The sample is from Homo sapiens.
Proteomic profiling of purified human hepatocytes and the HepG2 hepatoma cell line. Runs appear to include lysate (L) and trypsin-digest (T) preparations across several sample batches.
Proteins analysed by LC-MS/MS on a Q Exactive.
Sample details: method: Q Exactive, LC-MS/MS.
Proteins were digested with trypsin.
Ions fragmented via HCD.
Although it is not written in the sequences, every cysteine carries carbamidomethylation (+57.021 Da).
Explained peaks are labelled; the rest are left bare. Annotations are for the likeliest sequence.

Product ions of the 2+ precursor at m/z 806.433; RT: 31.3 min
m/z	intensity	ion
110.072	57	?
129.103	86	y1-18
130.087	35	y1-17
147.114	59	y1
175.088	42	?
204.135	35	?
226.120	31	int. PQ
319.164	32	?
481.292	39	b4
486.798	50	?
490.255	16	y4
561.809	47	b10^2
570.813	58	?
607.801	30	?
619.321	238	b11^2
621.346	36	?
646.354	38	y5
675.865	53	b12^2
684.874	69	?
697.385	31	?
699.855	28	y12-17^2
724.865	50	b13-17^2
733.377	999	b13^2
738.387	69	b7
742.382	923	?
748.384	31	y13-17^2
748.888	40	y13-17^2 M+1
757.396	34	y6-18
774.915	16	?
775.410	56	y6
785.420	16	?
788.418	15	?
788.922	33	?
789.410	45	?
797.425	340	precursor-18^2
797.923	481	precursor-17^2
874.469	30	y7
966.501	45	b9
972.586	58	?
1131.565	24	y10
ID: VPQRAGEVERDLDK
Posterior probability: 0.99
Mods: none | Monoisotopic mass: 1610.8376 Da | Neutral mass: 1610.851 Da